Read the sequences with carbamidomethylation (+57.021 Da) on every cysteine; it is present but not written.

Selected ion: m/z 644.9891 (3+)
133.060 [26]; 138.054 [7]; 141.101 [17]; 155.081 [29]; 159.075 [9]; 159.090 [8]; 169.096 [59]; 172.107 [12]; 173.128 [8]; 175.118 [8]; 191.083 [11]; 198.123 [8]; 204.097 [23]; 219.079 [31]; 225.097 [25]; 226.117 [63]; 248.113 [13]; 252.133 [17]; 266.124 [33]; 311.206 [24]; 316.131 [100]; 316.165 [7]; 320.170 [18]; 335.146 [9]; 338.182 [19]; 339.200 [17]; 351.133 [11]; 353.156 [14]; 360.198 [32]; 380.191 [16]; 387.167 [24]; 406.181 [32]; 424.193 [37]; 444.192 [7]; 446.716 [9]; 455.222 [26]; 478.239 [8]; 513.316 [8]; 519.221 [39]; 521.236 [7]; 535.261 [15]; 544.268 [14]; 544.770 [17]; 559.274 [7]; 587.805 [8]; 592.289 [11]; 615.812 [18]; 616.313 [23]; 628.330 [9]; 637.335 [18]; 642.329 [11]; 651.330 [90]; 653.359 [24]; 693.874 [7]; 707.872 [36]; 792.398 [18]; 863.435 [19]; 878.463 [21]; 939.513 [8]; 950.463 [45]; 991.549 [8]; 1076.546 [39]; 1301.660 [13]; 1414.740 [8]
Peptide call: LMGIESQGMVLAAGDADVR
Est. probability: 0.60
Observed mass: 1931.945 Da
Peak assignments: 175.118 (y1); 587.805 (y12++); 1301.660 (b13)

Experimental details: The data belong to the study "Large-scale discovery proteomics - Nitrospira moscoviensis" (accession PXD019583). Taxon: Nitrospira moscoviensis. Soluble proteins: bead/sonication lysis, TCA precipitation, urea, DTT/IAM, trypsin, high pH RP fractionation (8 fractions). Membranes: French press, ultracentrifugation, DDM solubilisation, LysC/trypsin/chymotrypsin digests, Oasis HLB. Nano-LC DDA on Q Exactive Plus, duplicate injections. Sample details: run type: fraction series; strain: M-1; genome: NZ_CP011801.1; material: cells; medium: NOB mineral salts medium with nitrite; setting: membrane bioreactor, steady state; extract: soluble protein fraction, high pH reversed-phase fractionated; fraction: high pH fraction 5. The sample was digested using trypsin.